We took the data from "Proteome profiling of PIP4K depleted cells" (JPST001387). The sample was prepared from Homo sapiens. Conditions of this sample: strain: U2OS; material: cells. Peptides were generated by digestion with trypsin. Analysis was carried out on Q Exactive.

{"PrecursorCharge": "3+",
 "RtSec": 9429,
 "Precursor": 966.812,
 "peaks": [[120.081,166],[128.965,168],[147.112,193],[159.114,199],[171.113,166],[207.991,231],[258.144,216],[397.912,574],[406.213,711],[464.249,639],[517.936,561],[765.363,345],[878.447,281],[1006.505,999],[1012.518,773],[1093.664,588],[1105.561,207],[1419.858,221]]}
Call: SVADGQESTPPTPAPTSGIVGALMEVMQK
Match probability: 0.90
Mods: none
Explained intensity: 52%
Cleavages seen: 6 of 28
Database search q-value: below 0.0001
Source protein: Actin nucleation-promoting factor WASL (WASL, O00401)
Organism: Homo sapiens
Observed mass: 2897.414 Da
Order not fixed by the main ion series: S1-A3, D4-V20, G21-A22, M24-V26, M27-Q28
Fragment assignments:
1006.505: y9
406.213: y3
464.249: internal PPTPA
765.363: y6
878.447: y7
258.144: b3
159.114: a2
147.112: y1
171.113: internal VA